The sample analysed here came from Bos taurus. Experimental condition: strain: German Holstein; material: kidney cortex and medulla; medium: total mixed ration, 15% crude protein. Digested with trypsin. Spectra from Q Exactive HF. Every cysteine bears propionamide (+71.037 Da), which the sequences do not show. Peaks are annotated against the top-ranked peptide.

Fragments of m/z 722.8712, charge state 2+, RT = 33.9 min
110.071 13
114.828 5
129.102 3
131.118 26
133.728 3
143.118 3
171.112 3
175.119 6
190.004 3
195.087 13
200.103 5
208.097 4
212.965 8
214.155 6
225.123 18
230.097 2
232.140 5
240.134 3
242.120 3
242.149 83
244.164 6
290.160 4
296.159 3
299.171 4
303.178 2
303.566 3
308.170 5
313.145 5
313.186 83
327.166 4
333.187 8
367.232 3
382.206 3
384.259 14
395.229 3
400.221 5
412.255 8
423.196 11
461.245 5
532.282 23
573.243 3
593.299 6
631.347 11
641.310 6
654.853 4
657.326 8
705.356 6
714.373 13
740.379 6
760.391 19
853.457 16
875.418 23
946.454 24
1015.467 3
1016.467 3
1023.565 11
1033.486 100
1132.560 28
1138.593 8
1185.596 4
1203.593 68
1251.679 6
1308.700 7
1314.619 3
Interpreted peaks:
175.119 y1
232.140 y2
333.187 y3
461.245 y4
532.282 y5
631.347 y6
760.391 y7
875.418 y8
946.454 y9
1033.486 y10
1132.560 y11
1203.593 y12
242.149 b2
313.186 b3
412.255 b4
1015.467 y10-H2O
1016.467 y10-NH3
593.299 y12-H2O 2+
1314.619 y13-NH3
657.326 y13-H2O 2+
225.123 b2-NH3
296.159 b3-NH3
395.229 b4-NH3
214.155 a2
384.259 a4
143.118 int AV-CO
171.112 int AV
200.103 int QA
299.171 int QAV
400.221 int VAQT
Match: LQAVSADEVAQTGR
P(correct): 99%
Molecular formula: C59H101N19O23
Monoisotopic mass: 1443.7318 Da
Bonds covered: 12 of 13
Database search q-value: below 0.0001
Protein match: Threonine aldolase 1 (THA1, F1MVX8)
Species: Bos taurus
Measured neutral mass: 1443.728 Da
Likely co-fragmented peptide: HGLDGILVSNHGAR/2 at m/z 723.38, with b2 195.087, y3 303.178, b3 308.170, b4 423.196, y6 641.310, y7 740.379, y8 853.457, y10 1023.565, y11 1138.593, y12 1251.679, y13 1308.700